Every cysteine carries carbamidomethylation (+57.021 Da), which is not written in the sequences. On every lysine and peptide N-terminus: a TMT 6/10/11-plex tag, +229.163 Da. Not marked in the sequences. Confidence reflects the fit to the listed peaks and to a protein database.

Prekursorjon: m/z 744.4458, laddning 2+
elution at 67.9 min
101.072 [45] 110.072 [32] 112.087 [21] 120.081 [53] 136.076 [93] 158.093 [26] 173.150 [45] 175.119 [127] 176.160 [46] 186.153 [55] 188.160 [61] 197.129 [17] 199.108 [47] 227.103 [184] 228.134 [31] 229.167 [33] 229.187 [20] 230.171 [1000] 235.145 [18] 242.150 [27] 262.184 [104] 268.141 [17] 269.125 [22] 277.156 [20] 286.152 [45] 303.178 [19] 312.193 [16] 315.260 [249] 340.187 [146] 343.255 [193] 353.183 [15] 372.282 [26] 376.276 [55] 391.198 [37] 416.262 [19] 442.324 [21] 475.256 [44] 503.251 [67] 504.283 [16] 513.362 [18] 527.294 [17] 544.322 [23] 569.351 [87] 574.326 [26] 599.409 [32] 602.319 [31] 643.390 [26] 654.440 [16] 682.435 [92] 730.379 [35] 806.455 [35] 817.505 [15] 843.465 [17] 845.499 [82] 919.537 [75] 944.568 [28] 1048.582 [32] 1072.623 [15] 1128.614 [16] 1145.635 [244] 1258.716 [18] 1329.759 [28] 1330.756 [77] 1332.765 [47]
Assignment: LPEIYVQLQR
Confidence: confident
Theoretical neutral mass: 1486.8711 Da
Cleavages seen: 9 of 9
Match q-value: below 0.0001
What each peak is:
101.072 [45](Q immonium) 110.072 [32](?) 112.087 [21](R-17 immonium) 120.081 [53](?) 136.076 [93](Y immonium) 158.093 [26](y1-17) 173.150 [45](?) 175.119 [127](y1) 176.160 [46](?) 186.153 [55](?) 188.160 [61](?) 197.129 [17](?) 199.108 [47](?) 227.103 [184](?) 228.134 [31](?) 229.167 [33](?) 229.187 [20](?) 230.171 [1000](whole tag) 235.145 [18](?) 242.150 [27](?) 262.184 [104](?) 268.141 [17](?) 269.125 [22](?) 277.156 [20](?) 286.152 [45](y2-17) 303.178 [19](y2) 312.193 [16](?) 315.260 [249](a1) 340.187 [146](internal PEI) 343.255 [193](b1) 353.183 [15](?) 372.282 [26](?) 376.276 [55](?) 391.198 [37](internal YVQ) 416.262 [19](y3) 442.324 [21](?) 475.256 [44](?) 503.251 [67](internal PEIY) 504.283 [16](internal IYVQ) 513.362 [18](?) 527.294 [17](y4-17) 544.322 [23](y4) 569.351 [87](b3) 574.326 [26](?) 599.409 [32](?) 602.319 [31](internal PEIYV) 643.390 [26](y5) 654.440 [16](a4) 682.435 [92](b4) 730.379 [35](internal PEIYVQ) 806.455 [35](y6) 817.505 [15](a5) 843.465 [17](?) 845.499 [82](b5) 919.537 [75](y7) 944.568 [28](b6) 1048.582 [32](y8) 1072.623 [15](b7) 1128.614 [16](y9-17) 1145.635 [244](y9) 1258.716 [18](?) 1329.759 [28](?) 1330.756 [77](?) 1332.765 [47](?)

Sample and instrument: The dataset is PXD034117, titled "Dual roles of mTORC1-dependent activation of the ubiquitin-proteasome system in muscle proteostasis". The origin of the sample is Mus musculus. Conditions of this sample: material: skeletal muscle. Enzymatic digestion was performed using trypsin. Analysis was carried out on Q Exactive HF.